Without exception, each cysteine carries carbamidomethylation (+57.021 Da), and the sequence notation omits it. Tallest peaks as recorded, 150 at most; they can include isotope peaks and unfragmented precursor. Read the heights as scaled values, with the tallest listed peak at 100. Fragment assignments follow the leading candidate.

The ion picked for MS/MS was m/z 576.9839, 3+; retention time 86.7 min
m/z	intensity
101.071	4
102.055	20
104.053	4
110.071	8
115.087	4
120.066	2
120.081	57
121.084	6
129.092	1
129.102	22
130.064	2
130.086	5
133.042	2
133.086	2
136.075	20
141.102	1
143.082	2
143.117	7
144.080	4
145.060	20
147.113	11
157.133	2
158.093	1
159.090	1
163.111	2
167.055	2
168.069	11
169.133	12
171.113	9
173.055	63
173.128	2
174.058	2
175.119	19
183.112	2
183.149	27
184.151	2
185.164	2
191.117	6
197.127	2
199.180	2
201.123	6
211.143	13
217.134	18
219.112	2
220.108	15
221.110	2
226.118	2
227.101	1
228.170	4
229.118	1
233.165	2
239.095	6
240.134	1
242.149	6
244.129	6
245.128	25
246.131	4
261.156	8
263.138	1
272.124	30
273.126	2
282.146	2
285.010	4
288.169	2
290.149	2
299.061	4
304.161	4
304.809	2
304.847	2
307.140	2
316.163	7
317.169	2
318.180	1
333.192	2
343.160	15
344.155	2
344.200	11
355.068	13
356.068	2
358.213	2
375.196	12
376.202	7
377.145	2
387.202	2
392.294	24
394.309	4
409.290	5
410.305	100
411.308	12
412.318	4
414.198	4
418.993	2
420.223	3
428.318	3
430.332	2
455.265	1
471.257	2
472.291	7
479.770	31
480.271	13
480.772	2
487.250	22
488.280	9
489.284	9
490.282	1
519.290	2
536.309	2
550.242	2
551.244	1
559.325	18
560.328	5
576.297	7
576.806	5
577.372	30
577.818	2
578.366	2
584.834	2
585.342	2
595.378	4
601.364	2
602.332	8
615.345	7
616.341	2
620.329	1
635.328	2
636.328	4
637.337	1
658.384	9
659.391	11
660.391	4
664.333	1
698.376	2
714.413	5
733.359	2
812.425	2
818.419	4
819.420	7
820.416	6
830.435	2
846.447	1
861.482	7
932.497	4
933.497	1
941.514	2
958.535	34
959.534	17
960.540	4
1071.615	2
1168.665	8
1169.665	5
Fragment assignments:
147.113,y1 +K
261.156,y2 +N
487.250,y4 +PE
244.129,y4^2+
615.345,y5 +K
714.413,y6 +V
861.482,y7 +F
958.535,y8 +P
479.770,y8^2+
1071.615,y9 +L
536.309,y9^2+
1168.665,y10 +P
584.834,y10^2+
173.055,b1 +[Carbamyl]-E
272.124,b2 +V
343.160,b3 +A
414.198,b4 +A
129.102,y1-H2O
130.086,y1-NH3
941.514,y8-NH3
471.257,y8-NH3^2+
145.060,a1
242.149,internal VAA
290.149,internal AAF
316.163,internal AFP
358.213,internal FPL
387.202,internal AAFP
455.265,internal FPLP
472.291,internal PFVK
102.055,imm(E)
120.081,imm(F)
121.084,imm(F) isotope
174.058,b1 isotope
273.126,b2 isotope
317.169,internal AFP isotope
480.271,y8^2+ isotope
480.772,y8^2+ 2nd isotope
959.534,y8 isotope
960.540,y8 2nd isotope
1169.665,y10 isotope
Interpretation: [Carbamyl]-EVAAFPLPFVKPENK
P(correct): 99%
Other candidates: none
Mods: carbamylation on the N-terminus | Chemical formula: C82H125N19O22 | Calculated monoisotopic mass: 1727.9247 Da | Precursor error: +3.0 ppm | Observed mass: 1727.930 Da | Stretches of unproven order: P12-E13

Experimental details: Biological source: Homo sapiens. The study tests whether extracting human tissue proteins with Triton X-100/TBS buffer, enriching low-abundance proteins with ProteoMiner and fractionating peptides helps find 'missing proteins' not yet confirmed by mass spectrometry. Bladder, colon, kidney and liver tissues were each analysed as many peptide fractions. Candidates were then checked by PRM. The digesting enzyme was trypsin. The fragmentation method was HCD.